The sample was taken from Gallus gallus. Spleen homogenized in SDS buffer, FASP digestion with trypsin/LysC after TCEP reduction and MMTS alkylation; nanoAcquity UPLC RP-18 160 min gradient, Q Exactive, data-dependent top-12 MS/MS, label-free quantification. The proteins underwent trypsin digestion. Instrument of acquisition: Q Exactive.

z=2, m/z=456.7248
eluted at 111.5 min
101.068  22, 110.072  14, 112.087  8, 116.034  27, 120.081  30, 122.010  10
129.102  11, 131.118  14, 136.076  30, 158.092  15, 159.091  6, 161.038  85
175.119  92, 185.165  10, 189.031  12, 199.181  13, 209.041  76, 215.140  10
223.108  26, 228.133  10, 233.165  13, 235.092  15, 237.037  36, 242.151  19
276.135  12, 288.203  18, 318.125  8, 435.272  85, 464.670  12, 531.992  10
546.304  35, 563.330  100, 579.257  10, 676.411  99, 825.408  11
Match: SC(+45.99)LQFLR
P(correct): 0.99
Also possible: none found
Mods: methylthio (MMTS) blocking on C2; Molecular formula: C39H65N11O10S2; Theoretical neutral mass: 911.4357 Da; Error: -0.7 ppm; Share of listed intensity explained: 63%; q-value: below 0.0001; Observed mass: 911.435 Da; Residues the ladder does not order: none
Interpreted peaks:
101.068  22 [unknown], 110.072  14 [unknown], 112.087  8 [imm. R-NH3], 116.034  27 [unknown], 120.081  30 [imm. F], 122.010  10 [unknown]
129.102  11 [unknown], 131.118  14 [unknown], 136.076  30 [unknown], 158.092  15 [y1-NH3], 159.091  6 [unknown], 161.038  85 [unknown]
175.119  92 [y1], 185.165  10 [unknown], 189.031  12 [unknown], 199.181  13 [unknown], 209.041  76 [a2], 215.140  10 [unknown]
223.108  26 [unknown], 228.133  10 [unknown], 233.165  13 [unknown], 235.092  15 [unknown], 237.037  36 [b2], 242.151  19 [int LQ]
276.135  12 [int QF], 288.203  18 [y2], 318.125  8 [unknown], 435.272  85 [y3], 464.670  12 [unknown], 531.992  10 [unknown]
546.304  35 [y4-NH3], 563.330  100 [y4], 579.257  10 [unknown], 676.411  99 [y5], 825.408  11 [y6]